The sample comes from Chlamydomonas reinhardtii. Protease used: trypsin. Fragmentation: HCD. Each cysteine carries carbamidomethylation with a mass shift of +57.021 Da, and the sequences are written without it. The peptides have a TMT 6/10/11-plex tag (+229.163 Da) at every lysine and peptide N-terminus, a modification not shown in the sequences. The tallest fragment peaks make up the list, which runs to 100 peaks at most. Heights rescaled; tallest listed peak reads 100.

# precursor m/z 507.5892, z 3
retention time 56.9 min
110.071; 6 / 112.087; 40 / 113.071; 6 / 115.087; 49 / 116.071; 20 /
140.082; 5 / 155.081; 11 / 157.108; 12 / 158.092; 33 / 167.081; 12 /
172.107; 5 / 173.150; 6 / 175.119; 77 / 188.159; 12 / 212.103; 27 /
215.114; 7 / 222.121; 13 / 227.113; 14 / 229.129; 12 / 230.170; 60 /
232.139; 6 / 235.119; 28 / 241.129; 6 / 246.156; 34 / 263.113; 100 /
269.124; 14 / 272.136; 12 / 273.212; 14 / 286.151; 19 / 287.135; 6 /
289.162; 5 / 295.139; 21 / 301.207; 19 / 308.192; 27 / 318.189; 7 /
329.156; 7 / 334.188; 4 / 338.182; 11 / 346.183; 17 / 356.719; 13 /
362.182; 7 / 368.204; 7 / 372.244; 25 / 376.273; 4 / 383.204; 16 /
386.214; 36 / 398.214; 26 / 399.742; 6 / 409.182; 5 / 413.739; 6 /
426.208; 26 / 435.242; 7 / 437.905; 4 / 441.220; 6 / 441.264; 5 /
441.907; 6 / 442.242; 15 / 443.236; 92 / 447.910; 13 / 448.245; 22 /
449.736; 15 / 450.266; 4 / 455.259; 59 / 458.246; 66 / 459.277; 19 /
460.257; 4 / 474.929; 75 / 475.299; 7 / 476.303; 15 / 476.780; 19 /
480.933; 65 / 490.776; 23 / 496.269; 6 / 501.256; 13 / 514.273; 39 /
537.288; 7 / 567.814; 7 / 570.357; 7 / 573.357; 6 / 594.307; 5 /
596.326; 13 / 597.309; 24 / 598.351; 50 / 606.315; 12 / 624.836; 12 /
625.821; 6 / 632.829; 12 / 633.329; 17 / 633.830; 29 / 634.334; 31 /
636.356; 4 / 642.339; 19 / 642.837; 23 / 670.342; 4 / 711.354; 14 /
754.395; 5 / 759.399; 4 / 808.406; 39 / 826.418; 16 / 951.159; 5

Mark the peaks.
112.09 is immonium R-17; 155.08 is internal PG; 157.11 is y1-18; 158.09 is y1-17; 175.12 is y1; 212.10 is internal PN; 215.11 is y2-17; 222.12 is y5^2+; 230.17 is whole tag; 232.14 is y2; 269.12 is internal PGGG; 272.14 is y3-17; 273.21 is a1; 289.16 is y3; 301.21 is b1; 308.19 is b4^2+; 329.16 is y4-17; 346.18 is y4; 356.72 is b5^2+; 368.20 is internal RPN; 372.24 is b2; 413.74 is b6^2+; 426.21 is y5-17; 441.26 is b3-18; 443.24 is y5; 455.26 is b7-98^2+; 459.28 is b3; 474.93 is parent-98^3+; 490.78 is b8-98^2+; 514.27 is y6; 567.81 is b10-98^2+; 596.33 is b11-98^2+; 597.31 is y7-98; 598.35 is b4-17; 624.84 is b12-98^2+; 711.35 is y8-98; 808.41 is y9-98

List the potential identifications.
AASRPNT(ph)APGGGR
Est. probability: 99%

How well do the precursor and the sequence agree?
Computed m/z 507.5893, giving -0.1 ppm error.

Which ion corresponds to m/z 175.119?
m/z 175.119: y1, the last residue (R), charge 1+.

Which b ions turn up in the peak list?
b1, b2, b3, b4, b5 and b6.

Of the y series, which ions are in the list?
y1, y2, y3, y4, y5 and y6.